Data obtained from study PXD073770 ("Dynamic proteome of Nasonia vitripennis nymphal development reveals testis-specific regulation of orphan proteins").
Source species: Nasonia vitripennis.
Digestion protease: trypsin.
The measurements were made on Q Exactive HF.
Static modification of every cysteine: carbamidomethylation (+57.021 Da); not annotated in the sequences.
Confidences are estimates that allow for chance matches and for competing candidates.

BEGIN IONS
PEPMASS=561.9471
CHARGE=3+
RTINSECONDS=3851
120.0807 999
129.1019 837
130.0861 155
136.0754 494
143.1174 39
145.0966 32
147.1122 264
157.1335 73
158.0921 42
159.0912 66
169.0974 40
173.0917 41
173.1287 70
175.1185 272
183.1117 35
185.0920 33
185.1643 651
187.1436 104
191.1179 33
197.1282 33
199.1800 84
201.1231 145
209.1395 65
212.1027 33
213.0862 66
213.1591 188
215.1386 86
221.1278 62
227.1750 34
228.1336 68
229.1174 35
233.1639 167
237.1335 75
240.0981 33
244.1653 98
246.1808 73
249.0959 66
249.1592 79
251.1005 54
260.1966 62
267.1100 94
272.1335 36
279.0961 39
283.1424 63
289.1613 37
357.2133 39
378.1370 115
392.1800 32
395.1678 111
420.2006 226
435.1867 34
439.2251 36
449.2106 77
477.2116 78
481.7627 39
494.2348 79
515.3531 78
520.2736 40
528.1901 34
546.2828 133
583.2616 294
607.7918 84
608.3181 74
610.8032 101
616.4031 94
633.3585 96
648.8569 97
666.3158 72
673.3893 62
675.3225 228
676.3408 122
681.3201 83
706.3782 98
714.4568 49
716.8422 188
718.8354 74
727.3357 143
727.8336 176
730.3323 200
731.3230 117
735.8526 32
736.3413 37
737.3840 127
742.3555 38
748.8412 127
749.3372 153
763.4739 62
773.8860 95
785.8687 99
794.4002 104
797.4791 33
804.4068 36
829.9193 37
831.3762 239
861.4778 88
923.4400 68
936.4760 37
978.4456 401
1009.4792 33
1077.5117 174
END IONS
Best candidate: LVQEHVFTFYMNR, 99%
Molecular formula: C78H114N20O20S
Calculated monoisotopic mass: 1682.8239 Da
Source protein: Peptidase A1 domain-containing protein (100116333, A0A7M7G666)
Protein positions: 199-211
Observed mass: 1682.819 Da
Annotation:
120.0807 → immonium F
136.0754 → immonium Y
158.0921 → y1-NH3
175.1185 → y1
185.1643 → a2
209.1395 → int HV-CO
213.1591 → b2
228.1336 → int VQ
237.1335 → int HV
249.0959 → int EH-H2O
267.1100 → int EH
272.1335 → y2-NH3
289.1613 → y2
395.1678 → int QEH
420.2006 → y3
494.2348 → int VQEH
583.2616 → y4
607.7918 → y9^2
706.3782 → b6
727.3357 → y11-H2O^2
727.8336 → y11-NH3^2
730.3323 → y5
736.3413 → y11^2
785.8687 → y12^2
831.3762 → y6
936.4760 → b8-H2O
978.4456 → y7
1077.5117 → y8
Probable co-eluting peptide: VKPAPDEADFTAALLK, charge 3, m/z 562.64; its peaks: y1 147.1122, y2 260.1966, y5 515.3531, y6 616.4031, b7 737.3840, b9 923.4400